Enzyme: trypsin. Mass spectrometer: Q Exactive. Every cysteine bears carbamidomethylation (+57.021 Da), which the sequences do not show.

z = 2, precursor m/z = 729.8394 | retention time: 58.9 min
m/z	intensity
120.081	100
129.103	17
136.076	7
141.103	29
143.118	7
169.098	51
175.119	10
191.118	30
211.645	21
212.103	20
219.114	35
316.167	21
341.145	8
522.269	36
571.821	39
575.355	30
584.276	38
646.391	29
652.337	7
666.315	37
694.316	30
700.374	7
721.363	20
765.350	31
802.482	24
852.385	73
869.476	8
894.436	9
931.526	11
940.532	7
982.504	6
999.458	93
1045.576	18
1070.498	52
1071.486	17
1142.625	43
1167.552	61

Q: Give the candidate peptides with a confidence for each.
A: SGFPAFSAGDFAER (99%)

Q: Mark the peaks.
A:
imm F	120.081
internal PA-CO	141.103
internal PA	169.098
y1	175.119
internal FPA	316.167
y4	522.269
y11++	584.276
b7	694.316
b8	765.350
y8	852.385
y9	999.458
y10	1070.498
y11	1167.552
Probable second peptide in the scan: AFVPNEGVAPAFLK [z=2] - b2 219.114, y5 575.355, y6 646.391, y8 802.482, y9 931.526, b10 982.504, y10 1045.576, y11 1142.625